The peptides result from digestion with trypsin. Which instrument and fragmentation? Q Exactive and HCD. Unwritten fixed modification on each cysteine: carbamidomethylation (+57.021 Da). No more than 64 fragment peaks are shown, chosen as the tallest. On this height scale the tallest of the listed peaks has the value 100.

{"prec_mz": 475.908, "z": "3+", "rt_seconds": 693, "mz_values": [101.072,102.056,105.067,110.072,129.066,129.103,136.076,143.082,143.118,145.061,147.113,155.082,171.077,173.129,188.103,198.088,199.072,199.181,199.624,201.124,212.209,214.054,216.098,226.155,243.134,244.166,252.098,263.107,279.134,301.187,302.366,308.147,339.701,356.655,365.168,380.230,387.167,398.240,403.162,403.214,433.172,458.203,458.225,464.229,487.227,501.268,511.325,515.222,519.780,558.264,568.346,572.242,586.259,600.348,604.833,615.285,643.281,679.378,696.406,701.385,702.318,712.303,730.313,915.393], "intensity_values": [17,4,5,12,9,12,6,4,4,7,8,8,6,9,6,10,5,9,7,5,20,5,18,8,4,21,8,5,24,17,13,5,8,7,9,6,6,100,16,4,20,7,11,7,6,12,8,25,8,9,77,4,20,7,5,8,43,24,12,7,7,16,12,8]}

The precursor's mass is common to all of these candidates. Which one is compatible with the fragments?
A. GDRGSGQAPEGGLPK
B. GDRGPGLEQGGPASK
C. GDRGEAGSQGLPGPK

The answer is C. b and y ions matched: 3 for A, 1 for B and 14 for C.

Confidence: confident
Explained peaks:
147.113  y1
244.166  y2
301.187  y3
398.240  y4
199.624  y4++
511.325  y5
568.346  y6
696.406  y7
515.222  b5
586.259  b6
643.281  b7
730.313  b8
915.393  b10
458.203  b10++
129.103  y1-H2O
226.155  y2-H2O
380.230  y4-H2O
679.378  y7-NH3
712.303  b8-H2O
356.655  b8-H2O++
145.061  a2
487.227  a5
558.264  a6
615.285  a7
702.318  a8
129.066  int. AG
155.082  int. PG
188.103  int. SQ-CO
198.088  int. SQ-H2O
216.098  int. SQ
101.072  Q immonium
102.056  E immonium